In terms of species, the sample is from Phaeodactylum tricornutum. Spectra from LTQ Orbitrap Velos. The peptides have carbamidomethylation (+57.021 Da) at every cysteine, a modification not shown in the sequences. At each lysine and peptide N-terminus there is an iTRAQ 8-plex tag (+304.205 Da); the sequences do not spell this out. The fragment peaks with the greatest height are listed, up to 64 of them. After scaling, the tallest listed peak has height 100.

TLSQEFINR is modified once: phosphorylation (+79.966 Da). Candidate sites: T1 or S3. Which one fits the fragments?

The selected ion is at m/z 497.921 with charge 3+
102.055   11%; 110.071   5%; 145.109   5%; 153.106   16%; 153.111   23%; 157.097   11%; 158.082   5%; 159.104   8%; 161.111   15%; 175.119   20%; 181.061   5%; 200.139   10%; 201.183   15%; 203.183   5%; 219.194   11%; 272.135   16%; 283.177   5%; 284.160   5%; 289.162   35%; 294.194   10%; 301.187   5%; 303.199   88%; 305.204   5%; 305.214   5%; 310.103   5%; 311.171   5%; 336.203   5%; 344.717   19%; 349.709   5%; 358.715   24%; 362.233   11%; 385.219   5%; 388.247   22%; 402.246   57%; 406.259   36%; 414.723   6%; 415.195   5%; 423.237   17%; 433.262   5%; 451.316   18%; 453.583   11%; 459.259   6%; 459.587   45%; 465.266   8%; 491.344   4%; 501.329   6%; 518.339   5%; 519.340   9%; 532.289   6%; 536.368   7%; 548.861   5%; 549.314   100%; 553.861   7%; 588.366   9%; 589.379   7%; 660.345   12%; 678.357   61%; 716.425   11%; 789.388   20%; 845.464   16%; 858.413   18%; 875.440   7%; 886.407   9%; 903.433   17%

S3 carries the modification: TLS[+79.9663]QEFINR. The signal assigned to b1 at 406.259 and b2 at 519.340 is compatible with S3 and not with T1.

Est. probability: 0.99
Annotation: Imm-E = 102.055, y1 = 175.119, y2-17 = 272.135, y2 = 289.162, intact tag = 305.214, y3-17 = 385.219, y3 = 402.246, b1 = 406.259, precursor-98^3 = 465.266, b2-18 = 501.329, b2 = 519.340, y4-17 = 532.289, y4 = 549.314, b3-98 = 588.366, b3-98 M+1 = 589.379, y5-18 = 660.345, y5 = 678.357, b4-98 = 716.425, y6-17 = 789.388, b5-98 = 845.464, y7-98 = 875.440